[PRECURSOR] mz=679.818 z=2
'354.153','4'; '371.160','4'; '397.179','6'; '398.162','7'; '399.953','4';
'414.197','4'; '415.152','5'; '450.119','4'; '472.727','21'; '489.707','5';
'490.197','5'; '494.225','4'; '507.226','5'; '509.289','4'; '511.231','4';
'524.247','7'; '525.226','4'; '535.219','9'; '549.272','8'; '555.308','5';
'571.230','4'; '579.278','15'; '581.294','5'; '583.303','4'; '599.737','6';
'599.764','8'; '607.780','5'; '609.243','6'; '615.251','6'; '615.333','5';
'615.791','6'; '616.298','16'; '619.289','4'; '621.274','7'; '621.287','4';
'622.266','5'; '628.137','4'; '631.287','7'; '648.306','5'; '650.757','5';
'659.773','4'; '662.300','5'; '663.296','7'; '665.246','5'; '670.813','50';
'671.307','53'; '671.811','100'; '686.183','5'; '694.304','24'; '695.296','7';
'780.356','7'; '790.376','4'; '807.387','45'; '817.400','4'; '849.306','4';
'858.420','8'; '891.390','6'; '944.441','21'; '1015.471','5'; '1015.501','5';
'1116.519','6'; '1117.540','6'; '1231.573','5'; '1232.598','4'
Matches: {"QNTAHLDQFER": "high"}
Modified residues: none
Molecular formula: C57H87N19O20
Theoretical neutral mass: 1357.6375 Da
Share of listed intensity explained: 46%
Cleavages seen: 7 of 10
Observed mass: 1357.621 Da
Fragment annotation: b4-H2O at 397.179 | b4-NH3 at 398.162 | y7++ at 472.727 | int. HLDQ at 494.225 | b5-NH3 at 535.219 | y4 at 579.278 | y10++ at 615.791 | b6-NH3 at 648.306 | precursor-H2O++ at 670.813 | precursor-NH3++ at 671.307 | y5 at 694.304 | b7 at 780.356 | y6-NH3 at 790.376 | y6 at 807.387 | b8-NH3 at 891.390 | y7 at 944.441 | y8 at 1015.501 | y9 at 1116.519

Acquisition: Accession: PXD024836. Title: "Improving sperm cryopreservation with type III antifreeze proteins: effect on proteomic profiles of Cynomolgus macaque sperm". Sample conditions: organism: Macaca fascicularis; material: sperm. The proteins underwent trypsin digestion. Instrument used: timsTOF Pro.